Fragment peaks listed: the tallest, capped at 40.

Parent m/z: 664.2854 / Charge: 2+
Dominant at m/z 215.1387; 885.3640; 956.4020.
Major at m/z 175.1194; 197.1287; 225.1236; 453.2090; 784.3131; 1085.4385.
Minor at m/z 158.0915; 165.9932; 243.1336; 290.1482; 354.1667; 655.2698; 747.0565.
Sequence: ELEATESDYDR
Confidence: secure, 99%
Other candidates: none close
Mods: none | Error: -1.0 ppm | Backbone bonds with an ion: 8 of 10 | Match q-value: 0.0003
Assigned peaks:
175.12,y(1)
290.15,y(2)
453.21,y(3)
655.27,y(5)
784.31,y(6)
885.36,y(7)
956.40,y(8)
1085.44,y(9)
243.13,b(2)
158.09,y(1)-NH3
225.12,b(2)-H2O
354.17,b(3)-H2O
215.14,a(2)

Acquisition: The sample was digested using trypsin. What were the spectra measured on? Q Exactive.